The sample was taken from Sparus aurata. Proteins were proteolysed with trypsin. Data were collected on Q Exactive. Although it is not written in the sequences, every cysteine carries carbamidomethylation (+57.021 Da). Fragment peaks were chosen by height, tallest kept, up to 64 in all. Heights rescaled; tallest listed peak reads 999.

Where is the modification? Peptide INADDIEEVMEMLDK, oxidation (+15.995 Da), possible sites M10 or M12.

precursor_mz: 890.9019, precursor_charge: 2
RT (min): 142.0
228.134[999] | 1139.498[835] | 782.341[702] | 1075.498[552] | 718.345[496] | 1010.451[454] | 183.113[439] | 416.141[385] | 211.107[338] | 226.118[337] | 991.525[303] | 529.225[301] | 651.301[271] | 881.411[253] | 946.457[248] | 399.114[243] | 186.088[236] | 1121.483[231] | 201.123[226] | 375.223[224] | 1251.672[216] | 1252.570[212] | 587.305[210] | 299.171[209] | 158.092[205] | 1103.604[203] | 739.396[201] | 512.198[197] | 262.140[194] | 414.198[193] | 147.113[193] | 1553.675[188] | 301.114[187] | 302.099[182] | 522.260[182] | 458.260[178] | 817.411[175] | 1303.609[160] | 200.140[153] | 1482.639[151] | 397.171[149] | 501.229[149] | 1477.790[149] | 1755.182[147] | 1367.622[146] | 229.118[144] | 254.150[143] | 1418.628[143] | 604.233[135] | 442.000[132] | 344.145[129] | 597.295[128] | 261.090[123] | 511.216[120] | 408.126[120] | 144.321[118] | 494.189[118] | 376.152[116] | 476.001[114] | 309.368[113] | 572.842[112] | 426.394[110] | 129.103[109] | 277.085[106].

The modification must be on M12, not on M10, to fit y(4) at 522.260 and y(5) at 651.301. INADDIEEVMEM[Oxidation]LDK, modified at M12.

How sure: high
Annotated peaks:
b(2) 228.134
y(9) 1139.498
y(6) 782.341
y(9)-CH4SO 1075.498
y(6)-CH4SO 718.345
y(8) 1010.451
int. NADD 416.141
b(2)-NH3 211.107
b(5) 529.225
y(5) 651.301
y(7) 881.411
y(8)-CH4SO 946.457
int. NA 186.088
y(9)-H2O 1121.483
int. DI-CO 201.123
y(3) 375.223
y(10) 1252.570
y(5)-CH4SO 587.305
b(3) 299.171
int. NA-CO 158.092
b(5)-NH3 512.198
y(2) 262.140
b(4) 414.198
y(1) 147.113
y(13) 1553.675
int. NAD 301.114
int. ADD 302.099
y(4) 522.260
y(4)-CH4SO 458.260
y(7)-CH4SO 817.411
y(11)-CH4SO 1303.609
a(2) 200.140
y(12) 1482.639
b(4)-NH3 397.171
a(5) 501.229
int. DI 229.118
y(12)-CH4SO 1418.628
int. DDI 344.145
int. ME 261.090
b(5)-H2O 511.216
int. MEM[Oxidation] 408.126
int. M[Oxidation]LD 376.152
y(1)-H2O 129.103
int. EM[Oxidation] 277.085